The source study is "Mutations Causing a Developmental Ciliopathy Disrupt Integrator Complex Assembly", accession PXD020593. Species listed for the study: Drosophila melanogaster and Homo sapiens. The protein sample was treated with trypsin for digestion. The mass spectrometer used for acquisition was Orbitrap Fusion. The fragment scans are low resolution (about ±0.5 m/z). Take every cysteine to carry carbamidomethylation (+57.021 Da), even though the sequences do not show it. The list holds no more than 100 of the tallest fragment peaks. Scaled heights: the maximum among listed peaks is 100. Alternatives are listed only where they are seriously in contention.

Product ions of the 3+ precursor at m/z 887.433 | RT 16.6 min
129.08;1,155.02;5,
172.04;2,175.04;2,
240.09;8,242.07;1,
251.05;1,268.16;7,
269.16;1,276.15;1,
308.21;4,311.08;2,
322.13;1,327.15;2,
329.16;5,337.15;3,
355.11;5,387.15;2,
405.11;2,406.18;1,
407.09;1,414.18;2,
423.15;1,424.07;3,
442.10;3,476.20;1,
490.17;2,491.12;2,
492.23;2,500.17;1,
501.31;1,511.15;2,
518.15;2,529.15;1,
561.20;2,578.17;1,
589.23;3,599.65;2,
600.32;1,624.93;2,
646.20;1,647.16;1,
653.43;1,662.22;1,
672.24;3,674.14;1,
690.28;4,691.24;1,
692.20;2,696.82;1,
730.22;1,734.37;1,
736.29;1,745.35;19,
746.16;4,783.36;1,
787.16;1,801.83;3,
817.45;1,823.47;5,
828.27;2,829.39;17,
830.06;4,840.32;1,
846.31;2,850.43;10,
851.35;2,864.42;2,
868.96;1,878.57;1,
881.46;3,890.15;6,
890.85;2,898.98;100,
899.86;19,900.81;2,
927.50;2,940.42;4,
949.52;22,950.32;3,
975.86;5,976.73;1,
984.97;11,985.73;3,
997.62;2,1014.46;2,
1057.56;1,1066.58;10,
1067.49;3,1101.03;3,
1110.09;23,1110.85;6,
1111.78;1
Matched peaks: 829.39 -> y(8), 624.93 -> y(12)++, 801.83 -> y(16)++, 850.43 -> y(17)++, 898.98 -> y(18)++, 949.52 -> y(19)++, 1066.58 -> y(21)++, 1110.09 -> y(22)++, 442.10 -> b(5), 1101.03 -> y(22)-H2O++, 745.35 -> y(15)++ or b(8)-H2O, 984.97 -> y(20)++ or b(20)++
Possible identities:
  SSPGISYATPPLPSGPHGQHNSGSATR (secure, 99%)
Modified residues: none
Molecular formula: C113H174N36O39
Calculated mass: 2659.2739 Da
Share of listed intensity explained: 53%
Cleavages seen: 8 of 26
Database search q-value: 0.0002
Organism: Drosophila melanogaster